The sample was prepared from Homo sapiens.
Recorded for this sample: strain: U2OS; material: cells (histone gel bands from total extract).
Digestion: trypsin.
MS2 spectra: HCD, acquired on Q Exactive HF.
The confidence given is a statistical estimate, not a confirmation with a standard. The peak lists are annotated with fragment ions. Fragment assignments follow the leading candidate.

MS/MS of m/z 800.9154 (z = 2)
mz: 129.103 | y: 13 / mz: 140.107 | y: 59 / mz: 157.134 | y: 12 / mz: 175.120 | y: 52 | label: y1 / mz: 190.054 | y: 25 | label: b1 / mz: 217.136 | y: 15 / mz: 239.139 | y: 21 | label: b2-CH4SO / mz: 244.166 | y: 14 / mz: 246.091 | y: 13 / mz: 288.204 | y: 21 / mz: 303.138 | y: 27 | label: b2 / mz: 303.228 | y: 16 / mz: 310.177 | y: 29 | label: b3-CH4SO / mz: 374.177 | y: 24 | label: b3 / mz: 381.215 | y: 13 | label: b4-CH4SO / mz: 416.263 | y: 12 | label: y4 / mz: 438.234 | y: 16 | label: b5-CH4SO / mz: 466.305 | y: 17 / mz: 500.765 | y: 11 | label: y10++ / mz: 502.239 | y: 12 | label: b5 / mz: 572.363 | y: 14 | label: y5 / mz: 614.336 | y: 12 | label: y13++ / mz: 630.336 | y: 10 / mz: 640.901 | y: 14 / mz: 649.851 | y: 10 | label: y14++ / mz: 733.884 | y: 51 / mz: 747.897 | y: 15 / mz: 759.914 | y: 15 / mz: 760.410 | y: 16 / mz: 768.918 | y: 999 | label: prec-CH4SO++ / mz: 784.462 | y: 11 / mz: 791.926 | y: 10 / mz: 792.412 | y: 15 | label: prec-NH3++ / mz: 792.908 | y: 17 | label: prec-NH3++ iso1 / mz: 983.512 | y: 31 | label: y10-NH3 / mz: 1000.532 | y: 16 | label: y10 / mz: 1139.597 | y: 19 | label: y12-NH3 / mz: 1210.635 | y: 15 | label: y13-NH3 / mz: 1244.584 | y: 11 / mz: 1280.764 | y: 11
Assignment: (ac)-M(ox)LAAGVGGQGERLAGR
Match probability: 0.99
Mods: acetylation on the N-terminus and oxidation on M1; Formula: C65H113N23O22S; Calculated monoisotopic mass: 1599.8151 Da; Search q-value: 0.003; From protein: Isoform 2 of Histone deacetylase complex subunit SAP18 (SAP18, O00422-2); Position in protein: 1-16; Taxon: Homo sapiens; Precursor neutral mass: 1599.816 Da